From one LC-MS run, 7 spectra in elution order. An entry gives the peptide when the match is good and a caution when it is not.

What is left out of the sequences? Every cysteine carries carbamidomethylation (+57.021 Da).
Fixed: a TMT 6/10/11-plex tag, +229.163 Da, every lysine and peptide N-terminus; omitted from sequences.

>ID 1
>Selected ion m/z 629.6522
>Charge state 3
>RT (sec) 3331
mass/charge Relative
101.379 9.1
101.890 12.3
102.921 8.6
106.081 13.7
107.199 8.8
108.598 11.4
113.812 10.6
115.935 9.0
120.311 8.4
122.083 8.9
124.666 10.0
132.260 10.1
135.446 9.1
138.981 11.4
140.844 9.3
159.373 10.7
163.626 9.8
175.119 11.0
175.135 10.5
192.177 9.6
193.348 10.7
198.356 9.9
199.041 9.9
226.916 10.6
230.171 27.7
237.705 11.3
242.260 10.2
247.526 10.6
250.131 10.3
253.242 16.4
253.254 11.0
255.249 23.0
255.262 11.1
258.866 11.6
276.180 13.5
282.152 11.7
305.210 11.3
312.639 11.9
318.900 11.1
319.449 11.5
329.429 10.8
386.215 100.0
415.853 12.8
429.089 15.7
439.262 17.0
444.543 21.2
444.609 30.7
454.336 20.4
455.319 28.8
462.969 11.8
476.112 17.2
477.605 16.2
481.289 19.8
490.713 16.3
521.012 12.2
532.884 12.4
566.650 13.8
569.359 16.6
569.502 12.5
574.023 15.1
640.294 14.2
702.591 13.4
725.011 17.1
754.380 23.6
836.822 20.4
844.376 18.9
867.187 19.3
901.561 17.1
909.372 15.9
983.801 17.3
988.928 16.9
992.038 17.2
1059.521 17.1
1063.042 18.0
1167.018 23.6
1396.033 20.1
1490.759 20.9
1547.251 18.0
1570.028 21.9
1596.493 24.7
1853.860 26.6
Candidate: unknown

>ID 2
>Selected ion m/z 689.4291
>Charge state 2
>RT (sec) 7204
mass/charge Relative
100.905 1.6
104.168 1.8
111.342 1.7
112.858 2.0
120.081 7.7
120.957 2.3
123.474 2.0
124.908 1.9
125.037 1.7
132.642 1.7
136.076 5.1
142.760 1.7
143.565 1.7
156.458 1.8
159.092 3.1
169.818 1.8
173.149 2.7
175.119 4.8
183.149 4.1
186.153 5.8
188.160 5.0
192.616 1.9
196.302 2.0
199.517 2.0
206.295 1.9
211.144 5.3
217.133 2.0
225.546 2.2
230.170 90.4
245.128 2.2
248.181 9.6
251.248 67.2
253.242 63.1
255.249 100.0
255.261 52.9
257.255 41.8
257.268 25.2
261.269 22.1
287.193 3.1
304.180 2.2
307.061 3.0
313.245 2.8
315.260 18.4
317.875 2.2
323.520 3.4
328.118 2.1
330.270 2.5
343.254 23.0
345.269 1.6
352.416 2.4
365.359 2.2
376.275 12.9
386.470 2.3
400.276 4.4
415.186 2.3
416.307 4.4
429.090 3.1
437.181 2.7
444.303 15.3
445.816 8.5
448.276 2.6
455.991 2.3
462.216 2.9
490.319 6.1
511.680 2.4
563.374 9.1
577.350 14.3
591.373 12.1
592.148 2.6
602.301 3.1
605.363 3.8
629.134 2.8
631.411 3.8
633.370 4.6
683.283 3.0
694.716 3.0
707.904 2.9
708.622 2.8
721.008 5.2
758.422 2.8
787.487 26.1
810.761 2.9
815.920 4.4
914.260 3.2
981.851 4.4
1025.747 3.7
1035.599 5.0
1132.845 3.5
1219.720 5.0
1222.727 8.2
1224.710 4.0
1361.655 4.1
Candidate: ITFPISNK
Match confidence: 0.75
Identified fragments: y1 (376.275); y2 (490.319); y3 (577.350); y5 (787.487); y7 (1035.599); b1 (343.254); b2 (444.303); b3 (591.373); a1 (315.260); a2 (416.307); a3 (563.374); imm(F) (120.081); cleaved tag (230.170)

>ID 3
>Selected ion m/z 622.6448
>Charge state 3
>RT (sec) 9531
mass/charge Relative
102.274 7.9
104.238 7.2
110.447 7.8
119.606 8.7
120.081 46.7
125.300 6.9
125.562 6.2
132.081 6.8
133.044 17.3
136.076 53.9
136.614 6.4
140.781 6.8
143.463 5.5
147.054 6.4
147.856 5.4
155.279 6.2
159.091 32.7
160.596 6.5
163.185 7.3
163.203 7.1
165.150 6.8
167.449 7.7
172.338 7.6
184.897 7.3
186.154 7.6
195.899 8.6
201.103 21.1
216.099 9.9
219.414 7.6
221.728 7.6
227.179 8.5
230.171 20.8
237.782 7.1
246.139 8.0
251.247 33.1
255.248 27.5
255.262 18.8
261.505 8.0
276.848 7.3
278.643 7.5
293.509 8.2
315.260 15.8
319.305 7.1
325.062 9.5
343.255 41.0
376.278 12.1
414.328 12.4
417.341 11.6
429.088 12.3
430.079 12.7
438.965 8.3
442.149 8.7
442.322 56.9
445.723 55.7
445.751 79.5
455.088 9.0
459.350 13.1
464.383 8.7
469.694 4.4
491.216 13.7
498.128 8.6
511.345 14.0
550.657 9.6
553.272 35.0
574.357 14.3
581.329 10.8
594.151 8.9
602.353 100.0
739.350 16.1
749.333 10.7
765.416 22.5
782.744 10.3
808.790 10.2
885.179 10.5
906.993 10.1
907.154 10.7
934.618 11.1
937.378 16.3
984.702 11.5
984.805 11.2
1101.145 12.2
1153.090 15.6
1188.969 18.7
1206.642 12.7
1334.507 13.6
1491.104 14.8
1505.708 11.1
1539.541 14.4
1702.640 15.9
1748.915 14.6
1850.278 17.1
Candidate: LVCYFTNWSQYR
Match confidence: 0.70
Identified fragments: y4 (553.272); y5 (739.350); b1 (343.255); b2 (442.322); b3 (602.353); b4 (765.416); a1 (315.260); a2 (414.328); a3 (574.357); imm(F) (120.081); imm(C(cam)) (133.044); imm(Y) (136.076); imm(W) (159.091); cleaved tag (230.171)

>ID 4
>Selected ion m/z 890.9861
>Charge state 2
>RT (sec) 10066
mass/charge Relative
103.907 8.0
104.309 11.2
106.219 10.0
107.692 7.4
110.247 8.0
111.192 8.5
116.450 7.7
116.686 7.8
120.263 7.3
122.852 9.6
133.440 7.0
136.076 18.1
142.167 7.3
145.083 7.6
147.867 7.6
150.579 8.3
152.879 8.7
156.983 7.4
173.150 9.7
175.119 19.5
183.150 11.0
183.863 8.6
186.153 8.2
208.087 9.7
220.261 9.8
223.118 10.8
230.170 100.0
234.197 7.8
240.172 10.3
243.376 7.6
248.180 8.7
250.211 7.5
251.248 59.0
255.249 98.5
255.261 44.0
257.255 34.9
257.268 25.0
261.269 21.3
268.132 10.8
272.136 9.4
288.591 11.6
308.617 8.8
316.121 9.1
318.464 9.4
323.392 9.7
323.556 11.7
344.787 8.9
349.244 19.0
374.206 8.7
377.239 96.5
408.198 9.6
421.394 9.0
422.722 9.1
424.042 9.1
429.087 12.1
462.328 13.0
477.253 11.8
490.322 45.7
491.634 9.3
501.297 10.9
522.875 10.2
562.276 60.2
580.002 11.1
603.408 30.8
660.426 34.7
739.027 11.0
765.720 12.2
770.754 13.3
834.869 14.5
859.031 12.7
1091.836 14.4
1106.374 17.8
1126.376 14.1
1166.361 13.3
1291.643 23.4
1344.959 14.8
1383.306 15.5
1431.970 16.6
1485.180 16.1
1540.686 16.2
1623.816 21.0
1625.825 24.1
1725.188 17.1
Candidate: FLIGPIYADLCNR
Match confidence: 0.75
Identified fragments: y1 (175.119); y4 (562.276); y11 (1291.643); b1 (377.239); b2 (490.322); b3 (603.408); b4 (660.426); y2-NH3 (272.136); a1 (349.244); a2 (462.328); internal PIY (374.206); imm(Y) (136.076); cleaved tag (230.170)

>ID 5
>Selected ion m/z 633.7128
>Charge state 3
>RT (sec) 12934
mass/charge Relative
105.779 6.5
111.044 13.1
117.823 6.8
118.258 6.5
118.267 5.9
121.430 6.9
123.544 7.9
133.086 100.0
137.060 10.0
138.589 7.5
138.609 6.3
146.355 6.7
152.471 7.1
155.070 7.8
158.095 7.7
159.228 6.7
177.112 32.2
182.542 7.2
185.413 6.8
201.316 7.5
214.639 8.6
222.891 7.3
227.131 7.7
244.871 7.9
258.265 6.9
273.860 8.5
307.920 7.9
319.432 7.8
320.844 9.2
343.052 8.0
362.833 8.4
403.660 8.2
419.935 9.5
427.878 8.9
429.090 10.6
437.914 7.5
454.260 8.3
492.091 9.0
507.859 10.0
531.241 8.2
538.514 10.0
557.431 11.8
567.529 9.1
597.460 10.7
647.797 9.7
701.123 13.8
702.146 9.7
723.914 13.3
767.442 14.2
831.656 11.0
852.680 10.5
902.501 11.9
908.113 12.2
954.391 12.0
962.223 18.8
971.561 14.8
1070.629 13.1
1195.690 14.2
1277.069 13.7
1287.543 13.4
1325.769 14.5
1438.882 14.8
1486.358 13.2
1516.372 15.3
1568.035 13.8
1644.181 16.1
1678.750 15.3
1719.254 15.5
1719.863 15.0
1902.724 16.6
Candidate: unknown

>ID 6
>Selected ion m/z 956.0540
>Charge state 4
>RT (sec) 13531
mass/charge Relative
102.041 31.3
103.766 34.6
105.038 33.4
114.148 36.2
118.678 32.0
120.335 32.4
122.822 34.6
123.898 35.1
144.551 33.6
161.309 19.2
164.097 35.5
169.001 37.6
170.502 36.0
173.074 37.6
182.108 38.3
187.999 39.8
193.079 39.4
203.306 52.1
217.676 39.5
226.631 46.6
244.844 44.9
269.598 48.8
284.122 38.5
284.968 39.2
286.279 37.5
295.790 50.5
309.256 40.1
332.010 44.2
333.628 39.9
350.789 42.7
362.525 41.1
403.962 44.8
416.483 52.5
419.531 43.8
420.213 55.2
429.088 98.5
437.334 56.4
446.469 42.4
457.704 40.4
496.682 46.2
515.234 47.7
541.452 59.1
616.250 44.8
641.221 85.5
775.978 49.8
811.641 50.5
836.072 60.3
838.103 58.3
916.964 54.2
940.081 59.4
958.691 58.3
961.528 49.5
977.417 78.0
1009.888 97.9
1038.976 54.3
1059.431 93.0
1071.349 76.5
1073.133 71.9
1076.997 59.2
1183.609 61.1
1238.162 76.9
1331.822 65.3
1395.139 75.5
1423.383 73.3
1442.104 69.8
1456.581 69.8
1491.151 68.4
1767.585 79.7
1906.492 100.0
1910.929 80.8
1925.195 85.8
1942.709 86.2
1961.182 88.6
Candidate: unassigned

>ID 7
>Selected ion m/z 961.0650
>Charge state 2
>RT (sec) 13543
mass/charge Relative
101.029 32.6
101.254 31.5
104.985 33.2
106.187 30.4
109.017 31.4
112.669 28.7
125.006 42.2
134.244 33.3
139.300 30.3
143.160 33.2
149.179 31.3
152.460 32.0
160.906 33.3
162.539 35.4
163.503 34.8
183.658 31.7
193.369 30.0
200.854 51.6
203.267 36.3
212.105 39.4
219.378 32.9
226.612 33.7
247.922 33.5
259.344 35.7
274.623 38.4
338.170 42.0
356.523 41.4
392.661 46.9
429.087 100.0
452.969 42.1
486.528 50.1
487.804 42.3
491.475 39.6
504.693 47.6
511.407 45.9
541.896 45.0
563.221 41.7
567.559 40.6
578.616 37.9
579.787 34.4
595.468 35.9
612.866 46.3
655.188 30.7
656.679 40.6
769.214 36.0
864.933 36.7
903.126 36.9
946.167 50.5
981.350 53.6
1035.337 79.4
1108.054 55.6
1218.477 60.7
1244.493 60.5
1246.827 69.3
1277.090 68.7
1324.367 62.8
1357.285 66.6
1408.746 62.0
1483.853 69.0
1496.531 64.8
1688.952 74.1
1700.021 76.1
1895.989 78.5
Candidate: no peptide assigned

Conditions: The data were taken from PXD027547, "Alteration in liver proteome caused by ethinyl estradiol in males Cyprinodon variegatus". The biological material was derived from Cyprinodon variegatus. Sample details: run type: fraction series; material: liver; sex: male; TMT mix: 5 ethinyl estradiol 100 ng/L pools and 5 solvent control (DMSO) pools; time: 7 days exposure. Peptides were generated by digestion with trypsin. The mass spectrometer used for acquisition was LTQ Orbitrap Elite.